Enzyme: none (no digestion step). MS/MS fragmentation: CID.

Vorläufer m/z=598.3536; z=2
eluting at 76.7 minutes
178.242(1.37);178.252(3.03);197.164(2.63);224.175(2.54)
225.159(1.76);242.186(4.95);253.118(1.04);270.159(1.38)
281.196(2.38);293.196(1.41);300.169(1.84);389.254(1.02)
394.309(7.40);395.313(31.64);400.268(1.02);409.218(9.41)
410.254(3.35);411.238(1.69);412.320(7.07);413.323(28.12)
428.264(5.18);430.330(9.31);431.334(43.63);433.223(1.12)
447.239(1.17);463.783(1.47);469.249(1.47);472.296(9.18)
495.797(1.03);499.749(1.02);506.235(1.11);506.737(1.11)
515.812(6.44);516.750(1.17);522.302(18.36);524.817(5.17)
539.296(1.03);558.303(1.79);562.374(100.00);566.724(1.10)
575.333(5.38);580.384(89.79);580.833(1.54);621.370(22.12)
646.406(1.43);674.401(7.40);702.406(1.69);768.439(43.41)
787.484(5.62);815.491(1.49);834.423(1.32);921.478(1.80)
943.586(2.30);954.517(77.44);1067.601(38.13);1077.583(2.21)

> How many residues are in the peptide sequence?
A total of 9 residues.

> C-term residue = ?
It is phenylalanine (F).

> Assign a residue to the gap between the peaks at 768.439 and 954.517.
Peak-to-peak difference 186.078; matches tryptophan (W), residue mass 186.079.

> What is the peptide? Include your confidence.
1) KLWFVIRSF (almost certain, 99%)

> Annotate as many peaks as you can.
224.175 -> b2-H2O; 225.159 -> b2-NH3; 242.186 -> b2; 253.118 -> y2; 300.169 -> internal-LW; 400.268 -> a3; 409.218 -> y3; 410.254 -> b3-H2O; 411.238 -> b3-NH3; 428.264 -> b3; 433.223 -> internal-WFV; 447.239 -> internal-LWF; 463.783 -> b7-NH3++; 469.249 -> y7-NH3++; 472.296 -> b7++; 515.812 -> b8++; 522.302 -> y4; 558.303 -> b4-NH3; 575.333 -> b4; 621.370 -> y5; 646.406 -> a5; 674.401 -> b5; 768.439 -> y6; 787.484 -> b6; 943.586 -> b7; 954.517 -> y7; 1067.601 -> y8

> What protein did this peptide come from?
Histidine decarboxylase (HDC, P19113), residues 361 to 369.

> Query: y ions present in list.
y2, y3, y4, y5, y6, y7 and y8.